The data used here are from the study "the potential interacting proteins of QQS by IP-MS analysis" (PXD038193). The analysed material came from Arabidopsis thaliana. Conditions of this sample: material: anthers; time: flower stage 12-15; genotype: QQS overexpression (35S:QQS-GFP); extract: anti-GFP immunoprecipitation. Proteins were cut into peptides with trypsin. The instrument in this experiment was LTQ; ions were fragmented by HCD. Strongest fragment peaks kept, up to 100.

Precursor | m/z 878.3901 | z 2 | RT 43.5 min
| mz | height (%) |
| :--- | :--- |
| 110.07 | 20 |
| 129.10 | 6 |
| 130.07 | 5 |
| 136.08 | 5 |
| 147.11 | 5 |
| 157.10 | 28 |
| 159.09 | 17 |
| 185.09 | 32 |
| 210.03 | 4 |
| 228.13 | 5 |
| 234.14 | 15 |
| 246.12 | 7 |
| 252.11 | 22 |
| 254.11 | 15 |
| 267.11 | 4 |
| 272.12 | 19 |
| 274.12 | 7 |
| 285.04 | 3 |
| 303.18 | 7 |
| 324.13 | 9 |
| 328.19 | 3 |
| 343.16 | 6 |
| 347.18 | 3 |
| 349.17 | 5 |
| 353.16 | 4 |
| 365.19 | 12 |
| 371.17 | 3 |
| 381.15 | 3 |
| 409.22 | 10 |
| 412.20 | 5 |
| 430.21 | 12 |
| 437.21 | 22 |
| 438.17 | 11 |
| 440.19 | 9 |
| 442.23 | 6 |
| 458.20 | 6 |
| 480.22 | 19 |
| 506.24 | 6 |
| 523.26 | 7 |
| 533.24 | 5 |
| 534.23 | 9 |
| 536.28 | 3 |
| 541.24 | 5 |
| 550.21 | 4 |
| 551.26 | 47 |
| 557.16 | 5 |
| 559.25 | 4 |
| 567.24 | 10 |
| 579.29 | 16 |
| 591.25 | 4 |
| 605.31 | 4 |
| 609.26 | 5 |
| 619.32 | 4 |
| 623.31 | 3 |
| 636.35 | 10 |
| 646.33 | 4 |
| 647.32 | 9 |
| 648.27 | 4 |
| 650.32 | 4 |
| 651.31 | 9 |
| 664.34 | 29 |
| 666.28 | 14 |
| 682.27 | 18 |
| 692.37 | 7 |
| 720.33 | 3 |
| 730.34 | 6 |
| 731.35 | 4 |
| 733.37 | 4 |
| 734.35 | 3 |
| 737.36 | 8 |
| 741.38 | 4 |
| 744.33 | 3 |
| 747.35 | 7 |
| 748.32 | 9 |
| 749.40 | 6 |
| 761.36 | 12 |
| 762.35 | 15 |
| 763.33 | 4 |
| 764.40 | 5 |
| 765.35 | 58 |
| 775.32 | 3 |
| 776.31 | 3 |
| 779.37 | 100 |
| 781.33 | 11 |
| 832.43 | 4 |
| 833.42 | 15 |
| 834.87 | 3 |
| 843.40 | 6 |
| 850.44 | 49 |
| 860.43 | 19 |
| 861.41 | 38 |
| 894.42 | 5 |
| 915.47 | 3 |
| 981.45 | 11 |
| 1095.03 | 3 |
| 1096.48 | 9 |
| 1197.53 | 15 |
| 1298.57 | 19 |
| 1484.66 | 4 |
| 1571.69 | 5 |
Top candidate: SPSWTTDSLVDW(diox)DSK
Reliability: 90%
Modifications: dioxidation on W12 | Theoretical neutral mass: 1754.7635 Da | Mass error: +1.2 ppm | Intensity explained: 26% | From protein: Beta-D-glucopyranosyl abscisate beta-glucosidase (BGLU18, Q9SE50) | Location: 365-379 | Protein's organism: Arabidopsis thaliana | Measured neutral mass: 1754.766 Da | Order not fixed by the main ion series: none
Peak annotations:
y1-H2O: 129.10
y1: 147.11
a2: 157.10
immonium W: 159.09
b2: 185.09
y2: 234.14
b3-H2O: 254.11
b3: 272.12
internal LVD: 328.19
y3: 349.17
internal PSW-H2O: 353.16
internal PSW: 371.17
b4-H2O: 440.19
b5-H2O: 541.24
y4-NH3: 550.21
b5: 559.25
y4: 567.24
y5: 682.27
b7: 775.32
y6: 781.33
y14++: 834.87
y7: 894.42
y8: 981.45
y9: 1096.48
y10: 1197.53
y11: 1298.57
y12: 1484.66
y13: 1571.69